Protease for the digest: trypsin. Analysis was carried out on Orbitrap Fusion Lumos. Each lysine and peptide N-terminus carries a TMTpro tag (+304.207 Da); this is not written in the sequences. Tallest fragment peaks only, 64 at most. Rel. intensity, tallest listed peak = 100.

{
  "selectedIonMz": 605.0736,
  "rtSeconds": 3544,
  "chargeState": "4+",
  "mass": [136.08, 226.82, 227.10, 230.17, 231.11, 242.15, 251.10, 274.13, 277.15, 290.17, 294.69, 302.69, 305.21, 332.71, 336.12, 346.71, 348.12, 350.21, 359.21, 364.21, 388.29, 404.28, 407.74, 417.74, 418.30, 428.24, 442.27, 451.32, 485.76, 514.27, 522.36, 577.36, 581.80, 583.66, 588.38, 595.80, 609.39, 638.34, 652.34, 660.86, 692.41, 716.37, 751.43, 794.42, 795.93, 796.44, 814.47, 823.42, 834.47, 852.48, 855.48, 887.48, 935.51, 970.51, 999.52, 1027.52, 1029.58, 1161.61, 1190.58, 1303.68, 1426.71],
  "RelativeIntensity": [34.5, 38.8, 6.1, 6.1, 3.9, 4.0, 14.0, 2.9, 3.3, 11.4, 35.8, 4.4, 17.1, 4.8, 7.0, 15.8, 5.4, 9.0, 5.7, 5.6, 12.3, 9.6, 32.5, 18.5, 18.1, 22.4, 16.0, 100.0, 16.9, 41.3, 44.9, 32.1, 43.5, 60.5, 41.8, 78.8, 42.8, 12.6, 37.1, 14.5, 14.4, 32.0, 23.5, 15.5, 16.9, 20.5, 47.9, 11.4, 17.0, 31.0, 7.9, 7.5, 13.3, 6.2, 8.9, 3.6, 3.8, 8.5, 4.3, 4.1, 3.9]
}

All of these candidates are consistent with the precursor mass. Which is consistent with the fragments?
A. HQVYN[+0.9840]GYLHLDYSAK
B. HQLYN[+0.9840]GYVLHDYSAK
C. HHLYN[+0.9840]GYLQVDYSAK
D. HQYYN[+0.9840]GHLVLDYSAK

C

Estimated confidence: firm
Ions assigned: 451.32: y1, 522.36: y2, 609.39: y3, 887.48: y5, 442.27: b1, 290.17: b2++, 692.41: b3, 346.71: b3++, 855.48: b4, 428.24: b4++, 970.51: b5, 485.76: b5++, 1027.52: b6, 514.27: b6++, 1190.58: b7, 595.80: b7++, 1303.68: b8, 652.34: b8++, 716.37: b9++, 823.42: b11++, 242.15: internal LQ, 251.10: internal YS, 277.15: internal LY, 336.12: internal YN[+0.9840]G, 136.08: Imm-Y, 305.21: cleaved tag